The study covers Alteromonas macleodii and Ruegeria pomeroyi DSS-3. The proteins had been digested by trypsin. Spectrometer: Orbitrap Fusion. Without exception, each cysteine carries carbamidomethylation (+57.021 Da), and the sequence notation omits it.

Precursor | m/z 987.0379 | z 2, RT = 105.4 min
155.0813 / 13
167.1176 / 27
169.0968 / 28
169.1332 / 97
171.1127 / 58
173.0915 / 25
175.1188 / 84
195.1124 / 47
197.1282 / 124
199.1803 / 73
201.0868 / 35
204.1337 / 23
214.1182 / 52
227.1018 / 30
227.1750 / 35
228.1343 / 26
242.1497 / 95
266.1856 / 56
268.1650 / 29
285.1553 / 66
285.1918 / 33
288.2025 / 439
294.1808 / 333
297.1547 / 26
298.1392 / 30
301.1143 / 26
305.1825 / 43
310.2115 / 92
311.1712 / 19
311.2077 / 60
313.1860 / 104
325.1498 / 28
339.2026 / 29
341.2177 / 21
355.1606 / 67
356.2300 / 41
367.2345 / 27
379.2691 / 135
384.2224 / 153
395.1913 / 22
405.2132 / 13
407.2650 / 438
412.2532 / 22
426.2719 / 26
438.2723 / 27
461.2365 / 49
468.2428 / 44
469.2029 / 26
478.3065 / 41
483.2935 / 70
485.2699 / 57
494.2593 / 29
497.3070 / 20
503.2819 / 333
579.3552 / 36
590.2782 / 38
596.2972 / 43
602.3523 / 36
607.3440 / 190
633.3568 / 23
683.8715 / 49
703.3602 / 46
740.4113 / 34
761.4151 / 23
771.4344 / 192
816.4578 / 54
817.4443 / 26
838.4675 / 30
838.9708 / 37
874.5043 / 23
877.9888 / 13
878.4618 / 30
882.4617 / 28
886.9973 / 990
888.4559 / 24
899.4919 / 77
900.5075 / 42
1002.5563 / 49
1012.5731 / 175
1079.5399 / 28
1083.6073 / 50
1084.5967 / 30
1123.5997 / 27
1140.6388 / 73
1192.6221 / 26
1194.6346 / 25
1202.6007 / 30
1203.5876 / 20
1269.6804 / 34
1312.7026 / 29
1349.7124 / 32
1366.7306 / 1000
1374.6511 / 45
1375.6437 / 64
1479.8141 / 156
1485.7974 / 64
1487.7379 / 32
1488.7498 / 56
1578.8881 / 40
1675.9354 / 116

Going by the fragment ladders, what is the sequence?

The precursor, m/z 987.0379 with charge state 2+, has neutral mass 1972.061 Da.

Beginning at water plus a proton (19.018), read the y ions from the C-terminus:
y1 175.1188: +156.1010 = R
y2 288.2025: +113.0837 = L/I
y 771.4344: +483.2319 = a gap, left open
y 899.4919: +128.0575 = Q
y 1012.5731: +113.0812 = L/I
y 1140.6388: +128.0657 = Q
y 1269.6804: +129.0416 = E
y 1366.7306: +97.0502 = P
y 1479.8141: +113.0835 = L/I
y 1578.8881: +99.0740 = V
y 1675.9354: +97.0473 = P
Final y -> MH+: 297.13 = a gap, left open

b fragments, read from the N-terminus, starting with one proton (1.007):
b2 201.0868: +200.0795 = a gap (could be A + E, in either order)
b3 298.1392: +97.0524 = P
b4 395.1913: +97.0521 = P
b5 494.2593: +99.0680 = V
b6 607.3440: +113.0847 = L/I

Together the steps give [gap 200.0795]PPVLPEQLQ[gap 483.2319]LR, with each open stretch written as its mass. L is written for L/I.

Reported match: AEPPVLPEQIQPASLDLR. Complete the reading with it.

AE accounts for the 200.0795 gap (calc. 200.080).
PASLD accounts for the 483.2319 gap (calc. 483.233).
Total: 1972.063 Da calculated, 1972.061 Da from the precursor.

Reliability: 99%
Peak identities:
167.1176: int. PP-CO
169.0968: int. PA
169.1332: int. PV-CO
173.0915: a2
175.1188: y1
195.1124: int. PP
197.1282: int. PV
201.0868: b2
227.1018: int. EP
242.1497: int. QI
288.2025: y2
294.1808: int. PPV
297.1547: int. QPA
298.1392: b3
310.2115: int. PVL
339.2026: int. IQP
355.1606: int. PEQ
395.1913: b4
407.2650: int. PPVL
468.2428: int. LPEQ
494.2593: b5
607.3440: b6
633.3568: int. PPVLPE
683.8715: y12^2
740.4113: y13^2
771.4344: y7
838.4675: y15^2
838.9708: y15^2 13C
877.9888: y16-H2O^2
882.4617: y8-NH3
886.9973: y16^2
899.4919: y8
1012.5731: y9
1123.5997: y10-NH3
1140.6388: y10
1269.6804: y11
1349.7124: y12-NH3
1366.7306: y12
1479.8141: y13
1578.8881: y14
1675.9354: y15
Further peaks fit a co-eluting peptide: LLNGEVDYKSQAVNLTQAPVLLEGQEK/3 at m/z 986.19, with b2 227.1750, b3 341.2177, y4 461.2365, y5 590.2782, y6 703.3602, y10 1083.6073, y12 1312.7026